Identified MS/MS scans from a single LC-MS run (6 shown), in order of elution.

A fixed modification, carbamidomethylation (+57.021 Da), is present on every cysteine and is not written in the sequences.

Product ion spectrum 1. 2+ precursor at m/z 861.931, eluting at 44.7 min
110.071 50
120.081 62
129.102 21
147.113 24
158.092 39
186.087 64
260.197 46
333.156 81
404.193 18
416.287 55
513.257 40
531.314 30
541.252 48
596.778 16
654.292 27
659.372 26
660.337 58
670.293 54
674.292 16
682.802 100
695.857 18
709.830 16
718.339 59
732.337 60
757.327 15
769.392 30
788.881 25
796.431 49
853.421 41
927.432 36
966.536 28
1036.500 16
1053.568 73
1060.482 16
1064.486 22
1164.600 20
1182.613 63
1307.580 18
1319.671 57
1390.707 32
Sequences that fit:
* NAFAHESGIHQDGVLK: confident
Ions assigned:
ion	m/z
b13++	682.802
b3+	333.156
y10+	1053.568
b2+	186.087
y11+	1182.613
imm(F)	120.081
b14++	732.337
y12++	660.337
y12+	1319.671
y4+	416.287
b6+	670.293
imm(H)	110.071
y7+	796.431
b5+	541.252
y2+	260.197
p-NH3++	853.421
a5+	513.257
a2+	158.092
b9+	927.432
y13+	1390.707
y5+	531.314
y14++	769.392
y9+	966.536
b12++	654.292
y6+	659.372
b15++	788.881
y1+	147.113
b10+	1064.486
y1-H2O+	129.102
y11-H2O+	1164.600
b12+	1307.580
y13++	695.857
b4+	404.193
b13-NH3++	674.292
a10+	1036.500
b11++	596.778
b7+	757.327

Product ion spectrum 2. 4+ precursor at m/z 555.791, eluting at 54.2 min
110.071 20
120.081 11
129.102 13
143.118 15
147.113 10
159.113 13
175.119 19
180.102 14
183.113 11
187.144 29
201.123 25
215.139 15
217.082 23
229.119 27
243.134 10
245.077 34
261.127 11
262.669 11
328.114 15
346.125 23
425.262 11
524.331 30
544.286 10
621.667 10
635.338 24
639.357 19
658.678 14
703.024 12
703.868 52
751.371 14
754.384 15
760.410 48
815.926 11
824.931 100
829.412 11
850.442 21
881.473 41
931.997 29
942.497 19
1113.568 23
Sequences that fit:
* IDETIELHRPYVDDVHIR: confident
Ions assigned:
ion	m/z
y13++	824.931
y11++	703.868
y12++	760.410
y14++	881.473
internal DE	245.077
y4+	524.331
y15++	931.997
internal TI-CO	187.144
b2+	229.119
a2+	201.123
y10++	635.338
internal DE-CO	217.082
internal DET	346.125
y9+	1113.568
imm(H)	110.071
y1+	175.119
y5+	639.357
internal DET-H2O	328.114
internal TI	215.139
y6+	754.384
y17+++	703.024
y4++	262.669
y3+	425.262
y13-H2O++	815.926
internal IE	243.134
y15+++	621.667

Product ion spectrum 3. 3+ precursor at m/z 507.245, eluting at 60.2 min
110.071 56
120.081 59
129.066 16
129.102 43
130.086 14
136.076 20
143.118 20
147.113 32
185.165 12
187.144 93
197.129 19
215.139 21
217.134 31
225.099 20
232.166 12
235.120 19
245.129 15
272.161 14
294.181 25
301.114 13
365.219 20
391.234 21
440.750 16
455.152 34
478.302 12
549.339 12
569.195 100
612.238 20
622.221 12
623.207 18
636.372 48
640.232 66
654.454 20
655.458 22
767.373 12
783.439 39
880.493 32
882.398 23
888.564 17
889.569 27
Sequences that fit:
* HSDDNAPFSALAFK: confident
Ions assigned:
ion	m/z
b5+	569.195
b6+	640.232
imm(F)	120.081
imm(H)	110.071
y6+	636.372
y1-H2O+	129.102
y7+	783.439
b4+	455.152
y1+	147.113
y8+	880.493
internal PF-CO	217.134
y2+	294.181
a6+	612.238
b2+	225.099
y3+	365.219
b6-NH3+	623.207
y8++	440.750
internal PF	245.129
y1-NH3+	130.086
internal SAL	272.161
internal DNA	301.114
y4+	478.302
y5+	549.339
b6-H2O+	622.221

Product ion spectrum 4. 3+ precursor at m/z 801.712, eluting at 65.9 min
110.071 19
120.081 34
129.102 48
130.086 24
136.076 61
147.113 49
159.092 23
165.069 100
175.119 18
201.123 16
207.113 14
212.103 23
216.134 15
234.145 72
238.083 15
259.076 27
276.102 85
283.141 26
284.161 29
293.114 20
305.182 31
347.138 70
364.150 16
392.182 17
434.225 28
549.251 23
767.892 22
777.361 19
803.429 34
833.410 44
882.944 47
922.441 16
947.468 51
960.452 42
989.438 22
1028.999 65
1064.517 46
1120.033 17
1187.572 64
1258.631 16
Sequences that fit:
* M[+15.9949]QAYEVMYIIRPDLDDEASK: confident
Ions assigned:
ion	m/z
b2+	276.102
y2+	234.145
b3+	347.138
y17++	1028.999
imm(Y)	136.076
y16++	947.468
y1+	147.113
y1-H2O+	129.102
y15++	882.944
y18++	1064.517
y14++	833.410
y3+	305.182
y4+	434.225
b2-NH3+	259.076
b3-CH4SO+	283.141
y1-NH3+	130.086
y5+	549.251
b2-CH4SO+	212.103
y13++	767.892
y9+	989.438
internal YE	293.114
y7+	777.361
y19-NH3++	1120.033
internal YEV	392.182
y11+	1258.631
internal AYE	364.150
y2-H2O+	216.134

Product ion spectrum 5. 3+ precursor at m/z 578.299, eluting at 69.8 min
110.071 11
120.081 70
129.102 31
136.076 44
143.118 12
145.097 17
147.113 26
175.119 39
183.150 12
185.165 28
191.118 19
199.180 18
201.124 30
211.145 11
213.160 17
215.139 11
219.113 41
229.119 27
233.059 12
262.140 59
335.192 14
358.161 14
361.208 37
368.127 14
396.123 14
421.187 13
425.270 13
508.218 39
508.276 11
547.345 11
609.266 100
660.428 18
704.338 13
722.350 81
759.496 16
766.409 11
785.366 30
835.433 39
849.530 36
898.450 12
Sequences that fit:
* VEELGAGEILLTSMDR: confident
Ions assigned:
ion	m/z
y5+	609.266
y6+	722.350
y7+	835.433
y4+	508.218
y1+	175.119
b8+	785.366
a2+	201.124
b2+	229.119
b3+	358.161
y3+	421.187
y6-H2O+	704.338
b9+	898.450
internal LT	215.139

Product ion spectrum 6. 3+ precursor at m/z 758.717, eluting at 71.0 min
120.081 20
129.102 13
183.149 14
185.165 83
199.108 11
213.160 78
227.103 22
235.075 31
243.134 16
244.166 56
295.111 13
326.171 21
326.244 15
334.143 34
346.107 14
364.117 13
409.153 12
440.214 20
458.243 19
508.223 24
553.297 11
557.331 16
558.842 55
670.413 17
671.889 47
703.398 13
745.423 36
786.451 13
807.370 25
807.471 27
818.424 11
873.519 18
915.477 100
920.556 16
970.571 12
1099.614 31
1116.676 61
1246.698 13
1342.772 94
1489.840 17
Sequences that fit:
* M[+15.9949]FNVLGEPIDNLPDVNTELK: probable
Ions assigned:
ion	m/z
y8+	915.477
b7+	807.370
b4+	508.223
internal PID	326.171
imm(F)	120.081
internal PIDN	440.214
y8++	458.243
b2+	295.111
y6+	703.398
y1-H2O+	129.102
b3+	409.153
internal PIDNL	553.297
y7+	818.424

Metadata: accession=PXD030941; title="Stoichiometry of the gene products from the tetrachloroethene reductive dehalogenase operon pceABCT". Taxonomy: Dehalobacter restrictus. Proteins were digested with trypsin. Precursors were fragmented using HCD; instrument: Orbitrap Exploris 480.